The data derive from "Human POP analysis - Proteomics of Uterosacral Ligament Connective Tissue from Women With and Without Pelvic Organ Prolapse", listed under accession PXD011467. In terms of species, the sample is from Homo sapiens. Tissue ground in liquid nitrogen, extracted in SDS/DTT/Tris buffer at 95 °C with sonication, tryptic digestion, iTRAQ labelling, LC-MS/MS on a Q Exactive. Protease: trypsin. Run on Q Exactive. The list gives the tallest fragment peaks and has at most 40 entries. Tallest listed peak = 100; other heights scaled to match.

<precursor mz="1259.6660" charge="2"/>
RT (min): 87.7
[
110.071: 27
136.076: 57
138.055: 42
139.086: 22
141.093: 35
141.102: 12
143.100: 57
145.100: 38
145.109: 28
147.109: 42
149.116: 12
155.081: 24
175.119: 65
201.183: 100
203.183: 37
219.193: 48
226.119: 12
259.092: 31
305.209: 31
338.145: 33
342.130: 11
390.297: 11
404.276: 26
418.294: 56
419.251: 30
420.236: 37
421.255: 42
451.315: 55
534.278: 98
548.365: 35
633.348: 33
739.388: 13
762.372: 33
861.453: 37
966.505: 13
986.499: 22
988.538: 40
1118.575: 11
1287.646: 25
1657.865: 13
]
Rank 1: [iTRAQ8plex]-NDVLDSLGISPDLLPEDFVR
Confidence: 90%
Not ruled out: none
Mods: an iTRAQ 8-plex tag on the N-terminus | Molecular formula: C105[13C]7H180N27[15N]O37 | Error: -3.8 ppm | Matched intensity: 33% | Backbone bonds with an ion: 9 of 19 | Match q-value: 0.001 | Protein match: SUMO-activating enzyme subunit 1 (SAE1, Q9UBE0) | Protein positions: 274-293 | Organism: Homo sapiens | Order not fixed by the main ion series: L4-D5, S6-I9, S10-D12, P15-D17, F18-V19
Ion assignments:
  175.119 y(1)
  421.255 y(3)
  762.372 y(6)
  988.538 y(8)
  1287.646 y(11)
  1657.865 y(15)
  419.251 b(1)
  534.278 b(2)
  633.348 b(3)
  861.453 b(5)
  342.130 PED internal
  305.209 intact tag